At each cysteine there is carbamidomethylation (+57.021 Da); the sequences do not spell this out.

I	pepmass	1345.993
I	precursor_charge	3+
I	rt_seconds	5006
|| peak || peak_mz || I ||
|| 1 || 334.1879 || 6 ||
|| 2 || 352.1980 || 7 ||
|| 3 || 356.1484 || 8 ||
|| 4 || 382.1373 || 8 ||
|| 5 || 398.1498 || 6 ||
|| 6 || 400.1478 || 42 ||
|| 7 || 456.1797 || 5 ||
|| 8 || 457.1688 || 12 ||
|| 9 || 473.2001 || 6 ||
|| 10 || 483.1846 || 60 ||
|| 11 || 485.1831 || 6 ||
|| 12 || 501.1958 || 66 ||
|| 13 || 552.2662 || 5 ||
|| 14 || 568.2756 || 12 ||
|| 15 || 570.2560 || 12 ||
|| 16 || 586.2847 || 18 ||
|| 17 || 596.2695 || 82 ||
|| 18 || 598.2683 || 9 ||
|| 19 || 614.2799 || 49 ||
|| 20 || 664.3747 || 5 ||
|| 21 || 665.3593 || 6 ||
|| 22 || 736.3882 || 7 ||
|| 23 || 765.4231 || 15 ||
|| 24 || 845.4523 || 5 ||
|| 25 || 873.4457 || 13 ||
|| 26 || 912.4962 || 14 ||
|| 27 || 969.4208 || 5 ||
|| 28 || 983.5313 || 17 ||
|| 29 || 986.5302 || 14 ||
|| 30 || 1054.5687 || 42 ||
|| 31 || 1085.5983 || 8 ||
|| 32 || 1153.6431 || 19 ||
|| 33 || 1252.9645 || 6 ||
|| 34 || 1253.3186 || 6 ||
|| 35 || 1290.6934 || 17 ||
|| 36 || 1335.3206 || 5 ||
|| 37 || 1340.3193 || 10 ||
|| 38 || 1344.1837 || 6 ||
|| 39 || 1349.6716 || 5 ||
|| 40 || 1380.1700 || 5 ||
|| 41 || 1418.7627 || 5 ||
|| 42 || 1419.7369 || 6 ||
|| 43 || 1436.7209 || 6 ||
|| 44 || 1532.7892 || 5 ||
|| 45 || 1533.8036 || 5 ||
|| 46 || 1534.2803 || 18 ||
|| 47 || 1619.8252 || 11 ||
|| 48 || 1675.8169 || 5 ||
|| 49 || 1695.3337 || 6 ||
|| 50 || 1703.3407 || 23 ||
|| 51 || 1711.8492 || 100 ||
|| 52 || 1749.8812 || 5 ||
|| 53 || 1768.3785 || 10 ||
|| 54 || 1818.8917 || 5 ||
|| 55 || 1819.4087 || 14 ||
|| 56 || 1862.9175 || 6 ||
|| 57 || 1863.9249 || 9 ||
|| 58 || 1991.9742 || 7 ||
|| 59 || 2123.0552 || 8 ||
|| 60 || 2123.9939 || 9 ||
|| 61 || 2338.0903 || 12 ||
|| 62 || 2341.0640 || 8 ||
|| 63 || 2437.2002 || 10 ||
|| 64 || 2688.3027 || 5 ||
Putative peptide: MMHTIPEEPVLAHIVSQMENESNQHVAAFTYNVLR
Est. probability: 0.99
Cleavages seen: 19 of 34
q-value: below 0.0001
What each peak is: 334.1879 (internal HTI-H2O), 352.1980 (internal HTI), 356.1484 (internal PEE), 382.1373 (b3-H2O), 400.1478 (b3), 473.2001 (a4), 483.1846 (b4-H2O), 501.1958 (b4), 552.2662 (internal PEEPV), 586.2847 (a5), 596.2695 (b5-H2O), 614.2799 (b5), 664.3747 (y5), 765.4231 (y6), 912.4962 (y7), 969.4208 (b8), 983.5313 (y8), 1054.5687 (y9), 1153.6431 (y10), 1290.6934 (y11), 1340.3193 (precursor-NH3+++), 1349.6716 (b12), 1418.7627 (y12), 1532.7892 (y13), 1533.8036 (y13 isotope), 1534.2803 (y27++), 1619.8252 (y14), 1703.3407 (y30-NH3++), 1711.8492 (y30++), 1768.3785 (y31++), 1818.8917 (y32++), 1819.4087 (y32++ isotope), 1862.9175 (y16), 1863.9249 (y16 isotope), 1991.9742 (y17), 2338.0903 (y20), 2437.2002 (y21)

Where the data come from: Protein digestion was performed with trypsin. Ion dissociation was performed by HCD.